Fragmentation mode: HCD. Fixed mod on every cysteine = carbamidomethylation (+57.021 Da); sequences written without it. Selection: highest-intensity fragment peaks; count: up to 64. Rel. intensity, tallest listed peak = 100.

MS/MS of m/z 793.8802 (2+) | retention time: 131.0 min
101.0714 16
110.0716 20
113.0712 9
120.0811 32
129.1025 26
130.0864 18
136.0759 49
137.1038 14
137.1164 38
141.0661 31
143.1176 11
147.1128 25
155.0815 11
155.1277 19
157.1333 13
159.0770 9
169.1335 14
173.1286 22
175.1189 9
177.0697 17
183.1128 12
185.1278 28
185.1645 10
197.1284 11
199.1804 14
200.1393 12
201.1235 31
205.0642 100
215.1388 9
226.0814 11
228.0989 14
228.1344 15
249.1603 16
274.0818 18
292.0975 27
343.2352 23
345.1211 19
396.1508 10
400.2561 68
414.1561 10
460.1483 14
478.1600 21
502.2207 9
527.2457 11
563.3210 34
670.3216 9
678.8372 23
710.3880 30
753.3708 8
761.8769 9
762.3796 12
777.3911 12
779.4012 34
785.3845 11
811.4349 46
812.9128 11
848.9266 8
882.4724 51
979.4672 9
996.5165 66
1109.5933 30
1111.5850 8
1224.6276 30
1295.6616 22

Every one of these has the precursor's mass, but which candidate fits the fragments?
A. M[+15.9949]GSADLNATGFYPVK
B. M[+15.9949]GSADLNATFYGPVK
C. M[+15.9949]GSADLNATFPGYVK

B, M[+15.9949]GSADLNATFYGPVK.

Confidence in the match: secure
What each peak is:
m/z 147.1128: y1
m/z 343.2352: y3
m/z 400.2561: y4
m/z 563.3210: y5
m/z 710.3880: y6
m/z 811.4349: y7
m/z 882.4724: y8
m/z 996.5165: y9
m/z 1109.5933: y10
m/z 1224.6276: y11
m/z 1295.6616: y12
m/z 205.0642: b2
m/z 292.0975: b3
m/z 478.1600: b5
m/z 129.1025: y1-H2O
m/z 130.0864: y1-NH3
m/z 141.0661: b2-CH4SO
m/z 228.0989: b3-CH4SO
m/z 345.1211: b4-H2O
m/z 460.1483: b5-H2O
m/z 527.2457: b6-CH4SO
m/z 177.0697: a2
m/z 761.8769: p-CH4SO^2
m/z 155.0815: int GP
m/z 159.0770: int SA
m/z 169.1335: int PV-CO
m/z 197.1284: int PV
m/z 200.1393: int LN-CO
m/z 228.1344: int LN
m/z 120.0811: immonium F
m/z 136.0759: immonium Y
m/z 762.3796: p-CH4SO^2 13C